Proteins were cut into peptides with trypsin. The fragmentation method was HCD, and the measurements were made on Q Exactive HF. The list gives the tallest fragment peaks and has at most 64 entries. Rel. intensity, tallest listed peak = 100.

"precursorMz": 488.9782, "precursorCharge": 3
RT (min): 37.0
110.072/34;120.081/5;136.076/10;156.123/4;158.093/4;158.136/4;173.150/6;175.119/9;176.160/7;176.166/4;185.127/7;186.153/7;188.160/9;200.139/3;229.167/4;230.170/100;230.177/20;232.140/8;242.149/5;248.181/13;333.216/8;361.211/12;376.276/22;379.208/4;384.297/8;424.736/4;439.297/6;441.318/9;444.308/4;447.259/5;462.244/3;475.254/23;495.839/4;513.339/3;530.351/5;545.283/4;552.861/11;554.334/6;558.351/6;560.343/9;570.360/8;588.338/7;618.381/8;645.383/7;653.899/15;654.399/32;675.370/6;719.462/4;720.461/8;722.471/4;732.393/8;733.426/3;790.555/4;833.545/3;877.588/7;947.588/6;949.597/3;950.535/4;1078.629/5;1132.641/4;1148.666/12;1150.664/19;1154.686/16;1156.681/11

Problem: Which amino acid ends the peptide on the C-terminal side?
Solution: Lysine [K].

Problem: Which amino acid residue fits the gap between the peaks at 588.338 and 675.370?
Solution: The residue matching the gap of 87.032 is serine (S), residue mass 87.032.

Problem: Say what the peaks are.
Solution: 376.276: y1; 790.555: y3; 877.588: y4; 439.297: y4²⁺; 495.839: y5²⁺; 552.861: y6²⁺; 361.211: b1; 475.254: b2; 588.338: b3; 675.370: b4; 732.393: b5; 333.216: a1; 447.259: a2; 560.343: a3; 230.170: tag ion

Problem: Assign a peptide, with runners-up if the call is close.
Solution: (tmt)-MNISGK(tmt)K(tmt) 99%

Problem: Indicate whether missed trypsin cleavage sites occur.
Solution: The number of missed sites is 1: after K6.

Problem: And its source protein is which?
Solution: ADP-ribosylation factor GTPase-activating protein 3 (ARFGAP3, Q9NP61), residues 292 to 298.